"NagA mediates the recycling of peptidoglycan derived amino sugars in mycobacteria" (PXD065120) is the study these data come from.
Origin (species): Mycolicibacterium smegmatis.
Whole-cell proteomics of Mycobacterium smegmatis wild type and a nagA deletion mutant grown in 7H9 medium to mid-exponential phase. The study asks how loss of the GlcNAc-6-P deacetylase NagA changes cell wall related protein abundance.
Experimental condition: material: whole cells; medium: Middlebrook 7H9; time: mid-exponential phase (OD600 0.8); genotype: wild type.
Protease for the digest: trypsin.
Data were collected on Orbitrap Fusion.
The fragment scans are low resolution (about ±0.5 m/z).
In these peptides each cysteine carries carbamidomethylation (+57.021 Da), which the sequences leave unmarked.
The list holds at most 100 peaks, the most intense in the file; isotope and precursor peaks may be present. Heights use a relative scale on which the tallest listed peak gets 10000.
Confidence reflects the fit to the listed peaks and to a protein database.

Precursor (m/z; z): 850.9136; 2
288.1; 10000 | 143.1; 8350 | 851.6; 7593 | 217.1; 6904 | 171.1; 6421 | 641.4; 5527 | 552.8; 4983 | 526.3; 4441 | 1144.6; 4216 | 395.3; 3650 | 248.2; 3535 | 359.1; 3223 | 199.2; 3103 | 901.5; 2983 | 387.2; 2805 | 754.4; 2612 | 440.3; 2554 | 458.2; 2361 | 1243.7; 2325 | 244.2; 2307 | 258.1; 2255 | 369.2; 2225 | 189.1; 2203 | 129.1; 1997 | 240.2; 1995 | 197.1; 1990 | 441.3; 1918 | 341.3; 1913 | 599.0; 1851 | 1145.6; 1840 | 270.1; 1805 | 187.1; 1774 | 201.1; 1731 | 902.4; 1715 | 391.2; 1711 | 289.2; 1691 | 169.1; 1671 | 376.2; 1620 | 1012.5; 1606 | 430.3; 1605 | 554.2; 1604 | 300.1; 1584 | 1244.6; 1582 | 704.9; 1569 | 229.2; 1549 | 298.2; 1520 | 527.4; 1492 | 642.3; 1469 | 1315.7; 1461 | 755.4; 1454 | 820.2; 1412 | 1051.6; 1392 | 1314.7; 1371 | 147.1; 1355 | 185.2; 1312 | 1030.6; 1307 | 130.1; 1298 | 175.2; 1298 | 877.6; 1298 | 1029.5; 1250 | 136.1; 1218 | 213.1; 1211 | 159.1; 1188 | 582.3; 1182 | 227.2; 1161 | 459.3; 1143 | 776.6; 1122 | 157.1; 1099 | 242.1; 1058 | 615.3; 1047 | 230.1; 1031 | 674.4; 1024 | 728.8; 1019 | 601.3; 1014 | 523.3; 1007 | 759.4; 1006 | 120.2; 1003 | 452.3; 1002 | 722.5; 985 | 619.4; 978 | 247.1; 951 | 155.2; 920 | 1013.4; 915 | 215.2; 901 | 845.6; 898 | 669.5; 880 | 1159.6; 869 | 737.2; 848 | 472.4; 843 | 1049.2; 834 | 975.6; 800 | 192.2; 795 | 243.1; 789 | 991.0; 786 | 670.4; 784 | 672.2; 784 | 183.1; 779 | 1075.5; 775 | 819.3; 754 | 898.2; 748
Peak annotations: 143.1 a2, 171.1 b2, 641.4 y5, 526.3 y4, 1144.6 y9, 395.3 y3, 248.2 y2, 359.1 a4, 901.5 y7, 387.2 b4, 754.4 y6, 440.3 b5-H2O, 458.2 b5, 1243.7 y10, 258.1 b3, 369.2 b4-H2O, 129.1 y1-H2O, 240.2 b3-H2O, 1145.6 y9 isotope, 902.4 y7 isotope, 1012.5 y8-NH3, 430.3 a5, 1244.6 y10 isotope, 527.4 y4 isotope, 642.3 y5 isotope, 755.4 y6 isotope, 1314.7 y11, 147.1 y1, 1029.5 y8, 120.2 imm F, 722.5 y12^2, 1013.4 y8-NH3 isotope, 672.2 b7
Putative peptide: AVSEAVDQFIDMFTK (confidence 0.99)
Chemical formula: C76H117N17O25S
Calculated mass: 1699.8127 Da
Observed mass: 1699.813 Da
Residues whose order the peaks leave open: A1-V2